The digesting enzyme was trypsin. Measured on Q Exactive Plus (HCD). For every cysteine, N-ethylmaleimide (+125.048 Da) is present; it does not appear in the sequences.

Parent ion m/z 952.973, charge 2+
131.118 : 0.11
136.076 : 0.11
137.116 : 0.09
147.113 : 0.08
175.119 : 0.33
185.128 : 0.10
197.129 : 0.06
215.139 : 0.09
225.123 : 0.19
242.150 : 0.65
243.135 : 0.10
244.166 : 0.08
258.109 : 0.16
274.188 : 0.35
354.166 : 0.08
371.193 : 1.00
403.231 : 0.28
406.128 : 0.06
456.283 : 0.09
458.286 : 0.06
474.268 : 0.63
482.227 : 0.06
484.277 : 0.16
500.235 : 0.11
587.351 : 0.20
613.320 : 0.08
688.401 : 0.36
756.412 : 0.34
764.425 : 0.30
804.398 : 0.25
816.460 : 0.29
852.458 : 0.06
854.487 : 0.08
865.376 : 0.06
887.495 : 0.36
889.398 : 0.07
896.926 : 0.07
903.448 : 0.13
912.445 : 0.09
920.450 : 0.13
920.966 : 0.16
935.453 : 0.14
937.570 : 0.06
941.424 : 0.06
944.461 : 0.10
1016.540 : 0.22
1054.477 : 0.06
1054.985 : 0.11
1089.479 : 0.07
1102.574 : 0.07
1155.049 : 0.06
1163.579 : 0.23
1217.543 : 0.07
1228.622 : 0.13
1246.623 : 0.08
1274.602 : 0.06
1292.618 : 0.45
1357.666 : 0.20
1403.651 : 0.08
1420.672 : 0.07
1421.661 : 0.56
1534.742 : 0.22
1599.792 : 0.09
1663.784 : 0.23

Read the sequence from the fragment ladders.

In neutral form, the 2+ precursor at m/z 952.973 has a mass of 1903.931 Da.

y ladder, starting at 19.018 for water plus a proton, read from the C-terminus:
y1 175.119: +156.101 = R
y2 274.188: +99.069 = V
y3 403.231: +129.043 = E
y4 474.268: +71.037 = A
y5 587.351: +113.083 = L/I
y6 688.401: +101.050 = T
y7 816.460: +128.059 = Q
y8 887.495: +71.035 = A
y9 1016.540: +129.045 = a mass that would fit E
y10 1163.579: +147.039 = M(+15.99)
y11 1292.618: +129.039 = E
y12 1421.661: +129.043 = E
y13 1534.742: +113.081 = L/I
y14 1663.784: +129.042 = E
Intact peptide (MH+) less the final y ion: 241.15 = a gap (could be L/I + Q, in either order)

With a proton (1.007) as the starting point, the b ladder from the N-terminus reads:
b2 242.150: +241.143 = a gap (could be L/I + Q, in either order)
b3 371.193: +129.043 = E
b4 484.277: +113.084 = L/I
b5 613.320: +129.043 = E
b7 889.398: +276.078 = a gap (could be E + M(+15.99), in either order)
b9 1089.479: +200.081 = a gap (could be A + E, in either order)
b10 1217.543: +128.064 = Q

Sequence with mass gaps: <241.143>ELEEM[+15.9949]<129.045>AQTLAEVR. Each L may be isoleucine.

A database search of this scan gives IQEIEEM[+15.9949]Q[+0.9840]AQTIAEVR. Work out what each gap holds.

241.143 Da is IQ, whose residues add up to 241.143.
129.045 Da is Q[+0.9840], whose residues add up to 129.043.
Peptide mass: 1903.920 Da (calculated).

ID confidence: almost certain
Peak assignments:
y1: 175.119
int(IA): 185.128
int(TI-H2O): 197.129
int(TI): 215.139
b2-NH3: 225.123
b2: 242.150
int(EI): 243.135
int(QE): 258.109
y2: 274.188
b3-NH3: 354.166
b3: 371.193
y3: 403.231
int(EEM[+15.9949]): 406.128
a4: 456.283
y4: 474.268
b4: 484.277
int(QEIE): 500.235
y5: 587.351
b5: 613.320
y6: 688.401
y7: 816.460
y8: 887.495
b7: 889.398
p-CH4SO++: 920.966
p-NH3++: 944.461
y9: 1016.540
b9: 1089.479
y10: 1163.579
b10: 1217.543
y11-CH4SO: 1228.622
y11-H2O: 1274.602
y11: 1292.618
y12-CH4SO: 1357.666
y12-H2O: 1403.651
y12: 1421.661
y13: 1534.742
y14-CH4SO: 1599.792
y14: 1663.784